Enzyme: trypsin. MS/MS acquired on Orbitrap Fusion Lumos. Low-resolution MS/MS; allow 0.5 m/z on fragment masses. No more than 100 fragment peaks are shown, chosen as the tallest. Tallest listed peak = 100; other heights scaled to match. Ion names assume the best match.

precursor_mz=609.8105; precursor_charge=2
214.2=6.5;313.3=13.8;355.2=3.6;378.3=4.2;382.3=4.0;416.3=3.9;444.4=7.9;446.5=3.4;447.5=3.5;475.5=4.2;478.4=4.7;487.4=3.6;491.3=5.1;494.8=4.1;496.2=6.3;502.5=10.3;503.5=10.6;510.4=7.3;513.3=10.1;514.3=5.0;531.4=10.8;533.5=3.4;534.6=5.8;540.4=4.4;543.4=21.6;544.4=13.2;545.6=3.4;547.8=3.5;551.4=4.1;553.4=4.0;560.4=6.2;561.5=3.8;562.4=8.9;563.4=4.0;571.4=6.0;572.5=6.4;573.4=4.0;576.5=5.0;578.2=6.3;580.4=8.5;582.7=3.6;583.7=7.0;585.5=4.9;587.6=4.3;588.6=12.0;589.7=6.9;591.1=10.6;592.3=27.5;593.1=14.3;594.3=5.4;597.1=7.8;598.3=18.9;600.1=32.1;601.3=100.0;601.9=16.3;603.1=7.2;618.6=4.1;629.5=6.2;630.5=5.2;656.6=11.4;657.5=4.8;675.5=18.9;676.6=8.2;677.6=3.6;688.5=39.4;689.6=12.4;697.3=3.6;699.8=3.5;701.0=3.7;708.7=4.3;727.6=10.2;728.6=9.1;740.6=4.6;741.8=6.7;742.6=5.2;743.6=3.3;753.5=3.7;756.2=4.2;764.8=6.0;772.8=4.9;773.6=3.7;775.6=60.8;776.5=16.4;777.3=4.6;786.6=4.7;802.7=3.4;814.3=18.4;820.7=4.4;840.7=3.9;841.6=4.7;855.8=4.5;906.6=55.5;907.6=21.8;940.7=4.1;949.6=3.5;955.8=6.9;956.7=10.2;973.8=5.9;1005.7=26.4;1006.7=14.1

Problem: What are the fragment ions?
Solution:
478.4	y4
688.5	y6
775.6	y7
906.6	y8
1005.7	y9
503.5	y9^2
214.2	b2
313.3	b3
444.4	b4
531.4	b5
513.3	b5-18
601.3	p-18^2
689.6	y6 M+1
776.5	y7 M+1
907.6	y8 M+1
1006.7	y9 M+1

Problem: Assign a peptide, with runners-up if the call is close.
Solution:
#1 VNVMSPLSSER	99%

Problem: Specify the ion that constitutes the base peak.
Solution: m/z 601.3 represents p-18^2, namely the whole peptide after loss of water.

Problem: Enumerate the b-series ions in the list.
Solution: b2, b3, b4 and b5.